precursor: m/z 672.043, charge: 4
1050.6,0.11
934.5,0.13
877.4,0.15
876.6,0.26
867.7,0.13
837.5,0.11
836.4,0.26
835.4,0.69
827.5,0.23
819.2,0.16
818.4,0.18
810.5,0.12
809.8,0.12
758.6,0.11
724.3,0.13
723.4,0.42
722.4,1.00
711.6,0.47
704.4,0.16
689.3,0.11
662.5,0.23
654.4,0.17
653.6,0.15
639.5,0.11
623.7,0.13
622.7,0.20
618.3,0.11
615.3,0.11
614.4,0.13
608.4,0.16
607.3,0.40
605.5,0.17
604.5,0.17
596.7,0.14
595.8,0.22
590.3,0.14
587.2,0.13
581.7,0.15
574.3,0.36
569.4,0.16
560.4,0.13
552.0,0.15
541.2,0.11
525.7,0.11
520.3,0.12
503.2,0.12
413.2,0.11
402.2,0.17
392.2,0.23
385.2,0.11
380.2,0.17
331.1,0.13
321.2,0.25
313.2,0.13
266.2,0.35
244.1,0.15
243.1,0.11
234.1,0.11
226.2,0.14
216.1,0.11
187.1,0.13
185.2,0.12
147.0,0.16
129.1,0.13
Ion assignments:
  722.4 y7
  835.4 y8
  711.6 b12^2
  723.4 y7+i
  607.3 y6
  876.6 b15^2
  836.4 y8+i
  321.2 y3
  392.2 y4
  662.5 b12-H3PO4^2
  827.5 b15-H3PO4^2
  818.4 y8-NH3 or b22^3
  380.2 b3
  569.4 b10-H3PO4^2
  147.0 y1
  608.4 y6+i
  590.3 y6-NH3
  129.1 y1-H2O
  934.5 y9
  520.3 y5
  503.2 y5-NH3
  243.1 b2
  1050.6 b9-H3PO4
  234.1 y2
Proposed sequence: LEHSKES(ph)QESADQSDVIDSQASSK
Probability correct: 55%
Close rivals: LEHS(ph)KESQESADQSDVIDSQASSK (confidence 20%); LEHSKESQES(ph)ADQSDVIDSQASSK (confidence 20%)
The doubt is over which residue is modified.

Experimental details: The sample derives from Mus musculus. Mass spectrometer: Orbitrap Fusion Lumos. Expect fragment mass errors of up to 0.5 m/z.